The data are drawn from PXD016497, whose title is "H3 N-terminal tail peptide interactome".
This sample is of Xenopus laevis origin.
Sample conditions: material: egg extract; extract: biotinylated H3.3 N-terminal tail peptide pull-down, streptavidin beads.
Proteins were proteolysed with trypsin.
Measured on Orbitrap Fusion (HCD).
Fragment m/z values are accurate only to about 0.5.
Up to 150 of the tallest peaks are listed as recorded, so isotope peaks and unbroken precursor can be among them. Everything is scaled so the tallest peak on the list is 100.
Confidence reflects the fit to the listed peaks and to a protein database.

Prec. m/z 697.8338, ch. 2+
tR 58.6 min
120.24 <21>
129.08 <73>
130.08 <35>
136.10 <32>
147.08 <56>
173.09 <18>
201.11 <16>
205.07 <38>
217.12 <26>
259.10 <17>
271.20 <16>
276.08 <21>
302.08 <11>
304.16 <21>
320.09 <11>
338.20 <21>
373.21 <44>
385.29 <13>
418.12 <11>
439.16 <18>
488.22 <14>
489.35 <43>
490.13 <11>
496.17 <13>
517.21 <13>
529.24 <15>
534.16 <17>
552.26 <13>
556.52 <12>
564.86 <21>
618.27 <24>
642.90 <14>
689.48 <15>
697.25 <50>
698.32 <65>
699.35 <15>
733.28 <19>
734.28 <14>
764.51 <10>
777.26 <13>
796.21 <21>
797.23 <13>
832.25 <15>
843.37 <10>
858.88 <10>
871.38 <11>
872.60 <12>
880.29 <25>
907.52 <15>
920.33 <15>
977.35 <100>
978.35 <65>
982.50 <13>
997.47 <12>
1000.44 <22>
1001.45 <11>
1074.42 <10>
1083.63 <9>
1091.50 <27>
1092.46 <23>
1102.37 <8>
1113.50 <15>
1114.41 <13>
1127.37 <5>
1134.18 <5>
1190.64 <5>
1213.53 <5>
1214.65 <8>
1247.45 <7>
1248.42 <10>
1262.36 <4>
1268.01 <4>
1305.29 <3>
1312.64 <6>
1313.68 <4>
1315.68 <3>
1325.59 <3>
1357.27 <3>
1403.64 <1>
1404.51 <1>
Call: FGVNPFDQDVEK
Probability correct: 99%
Precursor error: +1.2 ppm
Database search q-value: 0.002
From protein: Signal transducing adapter molecule 2 (stam2.L, A0A1L8EVW6)
Protein positions: 4-15
Species: Xenopus laevis
Observed mass: 1393.653 Da
Cleavage: one end was not made by the enzyme
Order not shown by the fragments: Q8-V10
Annotation: y1 147.08, y2 276.08, y5 618.27, y6 733.28, y7 880.29, y8 977.35, y8^2 489.35, y9 1091.50, y10 1190.64, y11 1247.45, b2 205.07, b3 304.16, b4 418.12, b7 777.26, b11 1248.42, y1-H2O 129.08, y2-NH3 259.10, y9-NH3 1074.42, b10-NH3 1102.37, y8+i 978.35, y9+i 1092.46